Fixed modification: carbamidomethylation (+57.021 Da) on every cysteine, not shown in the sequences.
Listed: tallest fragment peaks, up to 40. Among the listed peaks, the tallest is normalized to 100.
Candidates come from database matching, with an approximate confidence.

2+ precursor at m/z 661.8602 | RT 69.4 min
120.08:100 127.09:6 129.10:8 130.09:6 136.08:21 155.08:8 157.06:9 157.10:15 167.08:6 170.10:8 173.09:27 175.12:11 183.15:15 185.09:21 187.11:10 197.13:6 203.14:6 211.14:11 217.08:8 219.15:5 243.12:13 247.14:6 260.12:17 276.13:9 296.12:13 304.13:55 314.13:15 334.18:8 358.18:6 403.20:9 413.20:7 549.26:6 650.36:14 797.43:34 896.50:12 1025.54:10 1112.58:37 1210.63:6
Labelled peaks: y1 at 175.12, y5 at 650.36, y6 at 797.43, y7 at 896.50, y8 at 1025.54, y9 at 1112.58, b2 at 211.14, a2 at 183.15, int(PS-CO) at 157.10, int(PS-H2O) at 167.08, int(PS) at 185.09, int(SE) at 217.08, int(VF-CO) at 219.15, int(VF) at 247.14, int(PSE-H2O) at 296.12, int(PSE) at 314.13, int(VFS) at 334.18, int(PSEV) at 413.20, F immonium at 120.08
Suggested sequence: LPSEVFSQLFR [0.99]
Modifications: none; Calculated mass: 1321.7030 Da; Precursor mass error: +2.1 ppm; Explained intensity: 60%; Backbone bonds with an ion: 6 of 10; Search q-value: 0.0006; From protein: Carboxypeptidase N subunit 2 (CPN2, A0A9L0SFU2); Precursor neutral mass: 1321.706 Da; Cleavage: one end was not made by the enzyme

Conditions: Origin (species): Equus caballus. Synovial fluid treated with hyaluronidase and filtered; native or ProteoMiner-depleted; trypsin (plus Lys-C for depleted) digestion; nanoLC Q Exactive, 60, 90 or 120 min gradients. The sample: material: synovial fluid; extract: ProteoMiner depleted. Proteolysis: trypsin. Which instrument? Q Exactive.